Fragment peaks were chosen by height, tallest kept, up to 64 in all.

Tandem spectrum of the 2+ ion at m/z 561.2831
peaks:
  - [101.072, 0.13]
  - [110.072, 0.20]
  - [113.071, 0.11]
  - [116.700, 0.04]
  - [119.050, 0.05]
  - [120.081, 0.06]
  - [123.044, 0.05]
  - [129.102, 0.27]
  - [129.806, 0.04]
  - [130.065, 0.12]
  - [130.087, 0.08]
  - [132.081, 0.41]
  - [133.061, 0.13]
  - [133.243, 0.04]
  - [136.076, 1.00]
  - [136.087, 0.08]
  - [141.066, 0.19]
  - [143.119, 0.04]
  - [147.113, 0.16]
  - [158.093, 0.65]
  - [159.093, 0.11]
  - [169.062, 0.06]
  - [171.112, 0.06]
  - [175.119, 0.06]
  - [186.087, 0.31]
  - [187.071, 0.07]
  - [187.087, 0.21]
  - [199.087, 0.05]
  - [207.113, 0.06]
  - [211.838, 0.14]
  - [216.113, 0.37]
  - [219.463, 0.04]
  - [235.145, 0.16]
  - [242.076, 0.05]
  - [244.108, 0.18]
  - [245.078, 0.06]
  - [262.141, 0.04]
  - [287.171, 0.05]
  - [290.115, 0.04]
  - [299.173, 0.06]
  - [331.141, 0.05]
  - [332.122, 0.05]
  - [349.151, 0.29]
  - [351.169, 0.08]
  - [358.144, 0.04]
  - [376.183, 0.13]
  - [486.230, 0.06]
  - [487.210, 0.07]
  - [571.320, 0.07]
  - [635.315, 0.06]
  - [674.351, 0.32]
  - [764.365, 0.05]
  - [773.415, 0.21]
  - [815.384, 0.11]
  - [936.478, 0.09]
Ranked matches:
- NAYVGLQNDK (99%)
Modified residues: none | Monoisotopic mass: 1120.5513 Da | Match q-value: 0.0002 | Taxon: Cupriavidus necator
Labelled peaks:
101.072,Q immonium
129.102,y1-18
130.087,y1-17
136.076,Y immonium
143.119,internal GL-28
147.113,y1
158.093,a2
169.062,b2-17
171.112,internal GL
186.087,b2
262.141,y2
299.173,internal GLQ
331.141,b3-18
332.122,b3-17
349.151,b3
376.183,y3
486.230,y4-18
487.210,y4-17
674.351,y6
773.415,y7
936.478,y8

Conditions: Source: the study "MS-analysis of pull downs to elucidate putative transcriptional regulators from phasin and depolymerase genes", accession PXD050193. The sample was sourced from Cupriavidus necator H16. Protein digestion was performed with trypsin. MS/MS acquired on Q Exactive HF. The software merged each recognised isotope cluster into one peak at charge 1.